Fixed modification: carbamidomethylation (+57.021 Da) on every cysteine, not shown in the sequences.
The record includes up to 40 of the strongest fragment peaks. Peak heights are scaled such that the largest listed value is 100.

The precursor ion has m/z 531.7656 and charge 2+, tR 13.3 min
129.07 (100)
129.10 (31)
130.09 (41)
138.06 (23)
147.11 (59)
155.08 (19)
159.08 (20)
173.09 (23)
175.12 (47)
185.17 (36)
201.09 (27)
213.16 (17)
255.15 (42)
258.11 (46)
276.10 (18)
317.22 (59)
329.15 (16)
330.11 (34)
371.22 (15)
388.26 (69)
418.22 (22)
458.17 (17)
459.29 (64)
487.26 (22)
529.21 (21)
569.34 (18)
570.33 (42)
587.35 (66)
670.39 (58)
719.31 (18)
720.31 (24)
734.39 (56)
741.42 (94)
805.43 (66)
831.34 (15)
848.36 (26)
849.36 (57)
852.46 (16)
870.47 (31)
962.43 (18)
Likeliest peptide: GAEAM[Oxidation]QAAGLK
P(correct): 99%
Not ruled out: -
PTMs: oxidation on M5
Calculated mass: 1061.5175 Da
Error: -0.8 ppm
Explained intensity: 66%
Bond coverage: 8 of 10
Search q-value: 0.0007
From protein: Periplasmic chaperone PpiD (ppiD, P0ADY1)
Organism: Escherichia coli
Peaks accounted for: 129.07 -> b2 | 129.10 -> y1-18 | 130.09 -> y1-17 | 147.11 -> y1 | 173.09 -> AE-28 internal | 201.09 -> AE internal | 258.11 -> b3 | 276.10 -> M[Oxidation]Q internal | 317.22 -> y3 | 329.15 -> b4 | 388.26 -> y4 | 458.17 -> b5-18 | 459.29 -> y5 | 570.33 -> y6-17 | 587.35 -> y6 | 670.39 -> y7-64 | 734.39 -> y7 | 741.42 -> y8-64 | 805.43 -> y8 | 870.47 -> y9-64

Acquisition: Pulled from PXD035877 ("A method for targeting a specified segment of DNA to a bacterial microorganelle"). Source organism: Escherichia coli. Recorded for this sample: strain: JW0336 (Keio collection, lacI deletion); material: affinity-purified Pdu microcompartments; treatment: L-arabinose induction; dose: 0.4% L-arabinose; time: 1 h induction; medium: M9 minimal medium with 0.2% glucose; extract: SDS-PAGE gel band tryptic digest; method: nanoLC C18, solariX XR FT-ICR, HCD MS/MS. Digestion was done with trypsin. Dissociation method: HCD.